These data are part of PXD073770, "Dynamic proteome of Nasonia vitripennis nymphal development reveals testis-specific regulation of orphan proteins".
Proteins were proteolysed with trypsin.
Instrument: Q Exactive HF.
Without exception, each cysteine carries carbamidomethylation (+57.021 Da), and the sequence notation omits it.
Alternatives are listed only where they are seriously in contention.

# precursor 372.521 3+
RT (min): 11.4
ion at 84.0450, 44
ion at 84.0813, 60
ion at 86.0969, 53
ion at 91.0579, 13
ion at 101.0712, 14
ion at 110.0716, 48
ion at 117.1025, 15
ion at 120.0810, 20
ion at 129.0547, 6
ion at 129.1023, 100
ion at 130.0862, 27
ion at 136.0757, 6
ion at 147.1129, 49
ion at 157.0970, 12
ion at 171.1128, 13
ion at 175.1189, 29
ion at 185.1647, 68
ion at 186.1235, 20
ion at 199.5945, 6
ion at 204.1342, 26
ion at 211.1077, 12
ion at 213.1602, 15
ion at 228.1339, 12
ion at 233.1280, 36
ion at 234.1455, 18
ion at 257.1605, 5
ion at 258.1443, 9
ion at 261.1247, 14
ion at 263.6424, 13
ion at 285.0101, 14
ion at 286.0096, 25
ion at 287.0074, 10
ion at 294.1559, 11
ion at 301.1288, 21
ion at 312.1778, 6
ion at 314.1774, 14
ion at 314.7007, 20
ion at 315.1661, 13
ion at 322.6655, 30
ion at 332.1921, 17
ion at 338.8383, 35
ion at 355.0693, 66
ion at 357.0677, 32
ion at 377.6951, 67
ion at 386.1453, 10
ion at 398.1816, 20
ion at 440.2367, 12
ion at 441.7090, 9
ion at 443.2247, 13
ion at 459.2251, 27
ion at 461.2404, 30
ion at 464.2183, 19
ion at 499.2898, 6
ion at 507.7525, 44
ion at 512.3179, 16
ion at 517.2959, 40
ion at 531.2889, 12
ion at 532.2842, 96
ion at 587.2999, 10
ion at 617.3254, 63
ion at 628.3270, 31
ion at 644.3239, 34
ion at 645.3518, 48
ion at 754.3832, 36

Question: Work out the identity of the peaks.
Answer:
y1-H2O 129.10
y7++ 377.70
y6 617.33
imm(K-NH3) 84.08
y1 147.11
imm(H) 110.07
imm(E-H2O) 84.05
y9++ 507.75
y7 754.38
y9+++ 338.84
y1-NH3 130.09
y8++ 459.23
y2 204.13
PYH internal 398.18
y2-H2O 186.12
y3 332.19
imm(Q) 101.07
y4-H2O 443.22
a2 171.11
y3-NH3 315.17
HGV internal 294.16
imm(Y) 136.08

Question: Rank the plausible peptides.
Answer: {"TPYHGVEQGK": "99%"}